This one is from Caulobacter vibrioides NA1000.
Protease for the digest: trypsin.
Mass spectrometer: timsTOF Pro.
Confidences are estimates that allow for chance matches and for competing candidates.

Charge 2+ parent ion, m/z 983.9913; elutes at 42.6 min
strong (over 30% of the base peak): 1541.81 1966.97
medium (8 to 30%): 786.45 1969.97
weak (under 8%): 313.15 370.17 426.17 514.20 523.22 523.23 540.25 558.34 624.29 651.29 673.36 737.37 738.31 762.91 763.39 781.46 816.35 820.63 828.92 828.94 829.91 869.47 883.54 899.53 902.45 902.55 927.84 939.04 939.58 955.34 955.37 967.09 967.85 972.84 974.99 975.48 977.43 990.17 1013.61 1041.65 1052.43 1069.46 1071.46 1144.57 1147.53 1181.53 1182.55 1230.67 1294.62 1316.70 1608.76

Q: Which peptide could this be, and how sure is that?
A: {"FYDPQSGC(cam)ILLDGVNLR": "99%"}

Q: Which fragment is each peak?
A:
y5+ 558.34
y6+ 673.36
y7+ 786.45
y8+ 899.53
y12+ 1316.70
y14+ 1541.81
y15++ 828.92
b3+ 426.17
b4+ 523.22
b5+ 651.29
b6+ 738.31
b8+ 955.37
b10+ 1181.53
b11+ 1294.62
y14-NH3++ 762.91
parent-H2O++ 974.99
parent-NH3++ 975.48
parent+ 1966.97
internal PQS 313.15
internal PQSG 370.17